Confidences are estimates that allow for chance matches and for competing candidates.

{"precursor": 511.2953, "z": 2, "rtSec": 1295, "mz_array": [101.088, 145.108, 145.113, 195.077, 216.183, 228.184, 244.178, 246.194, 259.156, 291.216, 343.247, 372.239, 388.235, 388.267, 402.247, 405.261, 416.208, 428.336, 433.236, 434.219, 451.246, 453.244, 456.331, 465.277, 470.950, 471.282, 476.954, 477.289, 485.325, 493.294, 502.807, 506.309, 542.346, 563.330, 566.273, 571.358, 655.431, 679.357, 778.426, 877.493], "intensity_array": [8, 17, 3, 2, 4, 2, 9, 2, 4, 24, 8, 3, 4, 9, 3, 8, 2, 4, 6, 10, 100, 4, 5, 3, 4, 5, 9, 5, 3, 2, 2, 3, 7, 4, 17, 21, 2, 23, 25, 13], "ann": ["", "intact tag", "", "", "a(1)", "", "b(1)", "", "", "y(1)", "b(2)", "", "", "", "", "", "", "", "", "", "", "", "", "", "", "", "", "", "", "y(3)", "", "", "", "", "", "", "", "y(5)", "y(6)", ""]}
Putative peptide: [iTRAQ4plex]-VVADAMK[iTRAQ4plex]
Match confidence: 0.90
Alternatives: -
Mods: an iTRAQ 4-plex tag on the N-terminus and an iTRAQ 4-plex tag on K7
Calculated mass: 1020.5881 Da
Precursor error: -11.8 ppm
Share of listed intensity explained: 29%
Backbone bonds with an ion: 4 of 6
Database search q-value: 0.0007
Protein: Unconventional myosin-Id (MYO1D, O94832)
Protein positions: 249-255
Observed mass: 1020.576 Da

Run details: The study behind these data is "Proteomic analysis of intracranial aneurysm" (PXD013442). The origin of the sample is Homo sapiens. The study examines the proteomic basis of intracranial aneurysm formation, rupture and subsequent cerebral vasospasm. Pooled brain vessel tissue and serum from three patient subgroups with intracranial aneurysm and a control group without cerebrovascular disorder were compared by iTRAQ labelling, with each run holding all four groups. Proteolysis was carried out with trypsin. Instrument = LTQ Orbitrap; fragmentation = HCD.